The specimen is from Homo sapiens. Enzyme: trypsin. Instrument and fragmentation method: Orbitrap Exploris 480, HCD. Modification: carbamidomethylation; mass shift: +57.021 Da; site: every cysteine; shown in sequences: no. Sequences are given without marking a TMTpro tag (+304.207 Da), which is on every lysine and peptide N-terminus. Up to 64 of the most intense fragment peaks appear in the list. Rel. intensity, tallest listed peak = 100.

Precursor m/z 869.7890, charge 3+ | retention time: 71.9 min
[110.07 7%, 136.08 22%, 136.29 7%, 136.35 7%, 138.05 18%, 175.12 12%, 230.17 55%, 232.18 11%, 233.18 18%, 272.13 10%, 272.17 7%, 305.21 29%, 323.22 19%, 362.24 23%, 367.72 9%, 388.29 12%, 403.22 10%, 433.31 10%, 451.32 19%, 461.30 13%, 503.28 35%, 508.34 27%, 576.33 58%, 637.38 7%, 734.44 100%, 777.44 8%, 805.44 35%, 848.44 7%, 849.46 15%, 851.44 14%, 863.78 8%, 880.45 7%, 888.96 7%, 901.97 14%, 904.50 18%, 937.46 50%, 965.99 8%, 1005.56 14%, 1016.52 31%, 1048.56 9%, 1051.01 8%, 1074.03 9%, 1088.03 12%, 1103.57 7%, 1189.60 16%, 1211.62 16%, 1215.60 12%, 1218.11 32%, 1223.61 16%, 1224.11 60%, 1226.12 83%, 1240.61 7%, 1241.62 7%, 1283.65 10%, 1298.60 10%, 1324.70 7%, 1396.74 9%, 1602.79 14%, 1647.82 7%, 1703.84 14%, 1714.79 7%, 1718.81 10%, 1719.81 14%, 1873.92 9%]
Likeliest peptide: GVN(+0.98)TGAVGSYIYDRDPEGK
How sure: confident
PTMs: deamidation on N3
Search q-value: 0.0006
Source protein: Cysteine-rich protein 2 (CRIP2, P52943)
Taxon: Homo sapiens
Measured neutral mass: 2606.345 Da
Order not fixed by the main ion series: G5-A6, G8-S9, Y12-D13
Peak annotations: 136.08 Imm-Y | 272.13 int(DR) | 305.21 whole tag | 362.24 b1+ | 367.72 y4++ | 433.31 a2+ | 451.32 y1+ | 461.30 b2+ | 503.28 y6++ | 508.34 y2+ | 576.33 b3+ | 637.38 y3+ | 734.44 y4+ | 777.44 a6+ | 805.44 b6+ | 849.46 y5+ | 863.78 parent-H2O+++ | 901.97 y13++ | 904.50 b7+ | 937.46 b15++ | 965.99 y15++ | 1005.56 y6+ | 1016.52 y16++ | 1048.56 b9+ | 1074.03 y17++ | 1103.57 y7-NH3+ | 1211.62 b10+ | 1283.65 y8+ | 1324.70 b11+ | 1396.74 y9+ | 1602.79 b13+ | 1703.84 y12+ | 1873.92 b15+